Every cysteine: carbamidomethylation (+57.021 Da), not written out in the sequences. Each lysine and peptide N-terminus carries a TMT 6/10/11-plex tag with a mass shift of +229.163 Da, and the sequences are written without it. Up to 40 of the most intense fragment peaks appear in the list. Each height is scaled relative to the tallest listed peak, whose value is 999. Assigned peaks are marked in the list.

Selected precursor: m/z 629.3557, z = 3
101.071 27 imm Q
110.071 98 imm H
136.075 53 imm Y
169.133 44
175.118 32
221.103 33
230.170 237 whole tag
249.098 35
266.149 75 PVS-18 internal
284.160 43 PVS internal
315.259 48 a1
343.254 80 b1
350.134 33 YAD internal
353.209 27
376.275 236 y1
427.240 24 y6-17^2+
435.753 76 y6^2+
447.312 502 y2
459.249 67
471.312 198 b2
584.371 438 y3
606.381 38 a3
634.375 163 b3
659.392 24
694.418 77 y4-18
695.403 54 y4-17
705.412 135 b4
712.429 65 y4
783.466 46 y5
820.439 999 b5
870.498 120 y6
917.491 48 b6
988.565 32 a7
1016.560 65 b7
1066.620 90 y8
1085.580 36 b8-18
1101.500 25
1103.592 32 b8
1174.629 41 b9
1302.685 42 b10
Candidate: LQYADPVSAQHAK
How sure: very strong, 99%
Other possibilities: none
Modified residues: only the fixed ones | Formula: C79[13C]8H138N20[15N]2O24 | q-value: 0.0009 | Protein: Polypyrimidine tract-binding protein 1 (Ptbp1, P17225) | Species: Mus musculus | Cleavage: one end was not made by the enzyme | Order taken from the database: none

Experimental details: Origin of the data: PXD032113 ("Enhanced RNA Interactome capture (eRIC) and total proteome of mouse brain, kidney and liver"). Sample from Mus musculus. Enzyme: trypsin. Mass spectrometer used: Orbitrap Fusion Lumos.